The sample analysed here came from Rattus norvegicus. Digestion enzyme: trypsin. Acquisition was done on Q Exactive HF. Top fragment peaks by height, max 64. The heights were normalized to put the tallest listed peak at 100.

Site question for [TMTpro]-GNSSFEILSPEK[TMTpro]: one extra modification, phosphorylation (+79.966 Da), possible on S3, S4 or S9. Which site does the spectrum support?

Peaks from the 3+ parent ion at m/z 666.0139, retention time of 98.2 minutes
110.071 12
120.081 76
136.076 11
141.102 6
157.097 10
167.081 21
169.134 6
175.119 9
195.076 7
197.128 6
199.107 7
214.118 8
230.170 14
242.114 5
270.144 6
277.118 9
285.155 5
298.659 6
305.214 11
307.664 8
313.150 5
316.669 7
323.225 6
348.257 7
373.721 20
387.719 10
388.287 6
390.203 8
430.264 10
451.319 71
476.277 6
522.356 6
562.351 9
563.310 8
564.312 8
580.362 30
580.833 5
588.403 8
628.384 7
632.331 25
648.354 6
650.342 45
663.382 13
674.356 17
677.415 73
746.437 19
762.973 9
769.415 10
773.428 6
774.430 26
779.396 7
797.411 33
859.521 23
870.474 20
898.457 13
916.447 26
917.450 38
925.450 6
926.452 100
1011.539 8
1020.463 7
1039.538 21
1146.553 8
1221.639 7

The modification resides on S9; written in full, [TMTpro]-GNSSFEILS[Phospho]PEK[TMTpro]. Checked against b4+ at 650.342, b5+ at 797.411 and b6+ at 926.452: S9 fits, no fit for S4. The observation of b4+ at 650.342, b5+ at 797.411 and b6+ at 926.452 is consistent with S9 and inconsistent with S3.

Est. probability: 99%
Peak labels: 451.32 = y1+; 580.36 = y2+; 677.42 = y3+; 476.28 = b2+; 563.31 = b3+; 650.34 = b4+; 797.41 = b5+; 926.45 = b6+; 1039.54 = b7+; 562.35 = y2-H2O+; 746.44 = y4-H3PO4+; 373.72 = y4-H3PO4++; 859.52 = y5-H3PO4+; 430.26 = y5-H3PO4++; 632.33 = b4-H2O+; 779.40 = b5-H2O+; 1221.64 = b9-H3PO4+; 769.42 = a5+; 898.46 = a6+; 1011.54 = a7+; 277.12 = FE internal; 390.20 = FEI internal; 120.08 = immonium F; 305.21 = whole tag